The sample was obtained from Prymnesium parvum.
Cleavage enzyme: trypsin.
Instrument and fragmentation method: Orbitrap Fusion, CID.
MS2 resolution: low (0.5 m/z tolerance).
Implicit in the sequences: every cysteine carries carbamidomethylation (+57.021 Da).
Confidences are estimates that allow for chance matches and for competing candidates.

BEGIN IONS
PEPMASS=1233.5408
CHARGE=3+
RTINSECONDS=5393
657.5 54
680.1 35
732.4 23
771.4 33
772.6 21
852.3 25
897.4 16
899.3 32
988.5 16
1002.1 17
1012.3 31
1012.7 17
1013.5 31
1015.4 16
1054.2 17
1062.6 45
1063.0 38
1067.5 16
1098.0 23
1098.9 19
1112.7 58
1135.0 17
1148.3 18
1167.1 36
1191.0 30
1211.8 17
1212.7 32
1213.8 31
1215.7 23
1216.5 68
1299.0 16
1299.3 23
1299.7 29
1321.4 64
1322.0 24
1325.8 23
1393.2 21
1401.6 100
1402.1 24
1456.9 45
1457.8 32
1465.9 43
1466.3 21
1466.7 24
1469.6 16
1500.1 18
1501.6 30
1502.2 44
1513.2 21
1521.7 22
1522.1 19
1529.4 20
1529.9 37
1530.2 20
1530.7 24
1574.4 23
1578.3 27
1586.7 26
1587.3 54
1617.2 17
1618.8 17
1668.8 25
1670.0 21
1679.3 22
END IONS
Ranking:
  ASGFYNGAECTCN[Deamidated]AAGTCQSAGHISIIQNGWAPAR, 40%
  ASGFYNGAECTCNAAGTCQSAGHISIIQN[Deamidated]GWAPAR, 30%
  ASGFYNGAECTCNAAGTCQ[Deamidated]SAGHISIIQNGWAPAR, 15%
Protein match: Uncharacterized protein (AB1Y20_022952, A0AB34JFN5)
Ions assigned under the best match:
y6	657.5
y21^3 or y13^2	732.4
y7	771.4
b9	897.4
y8	899.3
y9	1012.3
y20^2	1062.6
y21^2	1098.0
y31^3	1112.7
y23^2	1191.0
y11	1212.7
y11 isotope	1213.8
y25^2	1321.4
y12	1325.8
y26^2	1401.6
y27^2	1465.9
y28^2	1502.2
y29^2	1529.9
y30^2	1587.3
y31^2	1668.8